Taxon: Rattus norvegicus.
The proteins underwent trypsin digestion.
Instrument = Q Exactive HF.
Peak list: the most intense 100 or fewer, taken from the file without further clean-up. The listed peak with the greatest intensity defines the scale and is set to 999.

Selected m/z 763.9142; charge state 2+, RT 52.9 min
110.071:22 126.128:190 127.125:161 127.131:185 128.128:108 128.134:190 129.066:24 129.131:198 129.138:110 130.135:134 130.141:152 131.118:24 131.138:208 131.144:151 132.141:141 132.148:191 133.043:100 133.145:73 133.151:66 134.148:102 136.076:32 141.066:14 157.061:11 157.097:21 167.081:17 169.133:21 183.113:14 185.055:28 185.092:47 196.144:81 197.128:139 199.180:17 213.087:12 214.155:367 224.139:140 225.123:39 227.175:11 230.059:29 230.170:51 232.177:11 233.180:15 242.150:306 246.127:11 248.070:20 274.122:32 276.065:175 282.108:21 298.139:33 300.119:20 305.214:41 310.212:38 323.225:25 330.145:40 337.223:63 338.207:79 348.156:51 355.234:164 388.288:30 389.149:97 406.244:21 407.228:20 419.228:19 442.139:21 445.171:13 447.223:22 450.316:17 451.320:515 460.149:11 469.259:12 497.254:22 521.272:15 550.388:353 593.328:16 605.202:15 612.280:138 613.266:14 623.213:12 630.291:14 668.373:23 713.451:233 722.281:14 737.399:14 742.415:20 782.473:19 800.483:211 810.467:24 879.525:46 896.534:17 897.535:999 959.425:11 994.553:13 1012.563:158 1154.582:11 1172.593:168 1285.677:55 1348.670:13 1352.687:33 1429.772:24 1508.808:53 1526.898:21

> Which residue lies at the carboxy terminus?
The residue is lysine (K).

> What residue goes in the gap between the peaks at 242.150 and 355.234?
Between the peaks lies a gap of 113.084, matching leucine or isoleucine (L/I), for which the residue mass is 113.084.

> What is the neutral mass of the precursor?
1525.814 Da, i.e. (m/z − 1.00728) × 2.

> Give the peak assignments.
y1 +K(+304.21) at 451.32, y2 +V at 550.39, y3 +Y at 713.45, y4 +S at 800.48, y5 +P at 897.54, y6 +D at 1012.56, y7 +C(+57.02) at 1172.59, y8 +I at 1285.68, b2 +QL at 242.15, b3 +I at 355.23, b5 +C(+57.02)D at 630.29, y4-H2O at 782.47, y5-H2O at 879.53, y6-H2O at 994.55, y7-H2O at 1154.58, b2-H2O at 224.14, b2-NH3 at 225.12, b3-H2O at 337.22, b3-NH3 at 338.21, b4-H2O at 497.25, b5-H2O at 612.28, b5-NH3 at 613.27, b8-H2O at 959.43, a2 at 214.16, int(PS-CO) at 157.10, int(PS-H2O) at 167.08, int(PS) at 185.09, int(LI-CO) at 199.18, int(DP) at 213.09, int(LI) at 227.18, int(IC(+57.02)-CO) at 246.13, int(C(+57.02)D-CO) at 248.07, int(IC(+57.02)) at 274.12, int(C(+57.02)D) at 276.07, int(DPS-H2O) at 282.11, int(DPS) at 300.12, int(PSY-H2O) at 330.15, int(PSY) at 348.16, int(IC(+57.02)D) at 389.15, int(PSYV) at 447.22, int(C(+57.02)DPS) at 460.15, immonium C(cam) at 133.04, immonium Y at 136.08, whole tag at 305.21, reporter at 126.13, reporter at 127.13, reporter at 127.13, reporter at 128.13, reporter at 128.13, reporter at 129.13, reporter at 129.14, reporter at 130.14, reporter at 130.14, reporter at 131.14, reporter at 131.14, reporter at 132.14, reporter at 132.15, reporter at 133.15, reporter at 133.15, reporter at 134.15

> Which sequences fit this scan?
QLIC(+57.02)DPSYVK(+304.21) - 0.99

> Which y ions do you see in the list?
y1, y2, y3, y4, y5, y6, y7 and y8.